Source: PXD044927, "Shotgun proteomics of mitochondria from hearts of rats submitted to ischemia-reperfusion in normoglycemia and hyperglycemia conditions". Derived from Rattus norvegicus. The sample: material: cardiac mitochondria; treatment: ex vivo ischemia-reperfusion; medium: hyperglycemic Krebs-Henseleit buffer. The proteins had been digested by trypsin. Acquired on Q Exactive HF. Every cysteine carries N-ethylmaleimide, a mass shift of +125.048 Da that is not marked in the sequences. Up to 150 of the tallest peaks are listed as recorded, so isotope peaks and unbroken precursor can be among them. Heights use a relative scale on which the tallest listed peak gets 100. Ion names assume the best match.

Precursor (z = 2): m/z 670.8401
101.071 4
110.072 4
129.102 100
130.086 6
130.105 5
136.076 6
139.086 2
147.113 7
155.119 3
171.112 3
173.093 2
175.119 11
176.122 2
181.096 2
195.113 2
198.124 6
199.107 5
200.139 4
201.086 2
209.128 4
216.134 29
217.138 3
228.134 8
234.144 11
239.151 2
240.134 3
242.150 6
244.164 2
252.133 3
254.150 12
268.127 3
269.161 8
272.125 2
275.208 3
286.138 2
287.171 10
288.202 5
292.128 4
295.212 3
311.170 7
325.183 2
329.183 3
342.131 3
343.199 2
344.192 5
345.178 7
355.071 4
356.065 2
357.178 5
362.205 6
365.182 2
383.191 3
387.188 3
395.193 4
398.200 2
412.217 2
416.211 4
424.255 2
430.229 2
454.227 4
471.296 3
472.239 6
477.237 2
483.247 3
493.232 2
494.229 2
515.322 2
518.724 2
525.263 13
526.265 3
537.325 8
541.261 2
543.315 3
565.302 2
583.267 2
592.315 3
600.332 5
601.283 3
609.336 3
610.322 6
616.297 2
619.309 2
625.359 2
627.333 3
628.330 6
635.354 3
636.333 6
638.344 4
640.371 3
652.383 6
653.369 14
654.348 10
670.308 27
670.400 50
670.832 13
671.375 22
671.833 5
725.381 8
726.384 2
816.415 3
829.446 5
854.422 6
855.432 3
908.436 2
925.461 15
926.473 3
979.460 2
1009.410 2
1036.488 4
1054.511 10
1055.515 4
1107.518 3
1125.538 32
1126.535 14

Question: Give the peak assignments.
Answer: y1 +K = 147.11, y2 +S = 234.14, y3 +Q = 362.21, y4 +Y = 525.26, y5 +L = 638.34, y6 +S = 725.38, y7 +E = 854.42, y8 +A = 925.46, y9 +E = 1054.51, y10 +A = 1125.54, y11^2 +K = 627.33, b2 +SK = 216.13, b3 +A = 287.17, b4 +E = 416.21, b6 +AE = 616.30, b8 +SL = 816.42, b9 +Y = 979.46, b10 +Q = 1107.52, y1-H2O = 129.10, y1-NH3 = 130.09, y3-H2O = 344.19, y3-NH3 = 345.18, y8-NH3 = 908.44, y8-H2O^2 = 454.23, y9-H2O = 1036.49, b2-H2O = 198.12, b2-NH3 = 199.11, b3-H2O = 269.16, b4-H2O = 398.20, p^2 = 670.83, internal AEA = 272.13, internal KAE-H2O = 311.17, internal KAE = 329.18, imm(Q) = 101.07, imm(Y) = 136.08, y1-H2O+i = 130.11, b2+i = 217.14, y4+i = 526.27, y6+i = 726.38, y7+i = 855.43, y9+i = 1055.52, y10+i = 1126.54

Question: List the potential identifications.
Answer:
1) SKAEAESLYQSK - secure

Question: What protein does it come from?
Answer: Keratin, type II cytoskeletal 1 (KRT1, P04264, Homo sapiens), residues 365 to 376.

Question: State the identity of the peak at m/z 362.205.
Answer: The ion y3 gives the peak at m/z 362.205; it corresponds to the last 3 residues (QSK), charge 1+.

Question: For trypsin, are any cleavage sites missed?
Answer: 1 missed, following K2.